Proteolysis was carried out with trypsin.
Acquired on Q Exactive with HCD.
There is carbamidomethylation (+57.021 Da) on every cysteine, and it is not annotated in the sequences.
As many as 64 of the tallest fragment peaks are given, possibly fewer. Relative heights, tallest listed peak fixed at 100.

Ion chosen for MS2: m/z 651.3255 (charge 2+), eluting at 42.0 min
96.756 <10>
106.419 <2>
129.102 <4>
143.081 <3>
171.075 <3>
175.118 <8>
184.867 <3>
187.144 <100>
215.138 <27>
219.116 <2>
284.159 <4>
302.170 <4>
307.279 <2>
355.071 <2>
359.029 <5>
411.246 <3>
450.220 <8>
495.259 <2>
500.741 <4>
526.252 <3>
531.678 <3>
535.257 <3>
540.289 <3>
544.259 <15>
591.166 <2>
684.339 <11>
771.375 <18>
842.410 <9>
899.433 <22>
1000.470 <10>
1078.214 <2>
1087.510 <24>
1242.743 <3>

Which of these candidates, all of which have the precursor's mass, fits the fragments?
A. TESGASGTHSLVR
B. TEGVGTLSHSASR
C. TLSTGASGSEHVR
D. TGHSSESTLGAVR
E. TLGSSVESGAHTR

C. The matched b and y ions number 1 for A, 1 for B, 14 for C, 1 for D and 4 for E.

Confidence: 99%
Labelled peaks: {"175.118": "y1", "187.144": "a2", "215.138": "b2", "284.159": "b3-H2O", "302.170": "b3", "411.246": "y3", "450.220": "y9²⁺", "500.741": "y10²⁺", "535.257": "y11-H2O²⁺", "540.289": "y4", "544.259": "y11²⁺", "684.339": "y6", "771.375": "y7", "842.410": "y8", "899.433": "y9", "1000.470": "y10", "1087.510": "y11"}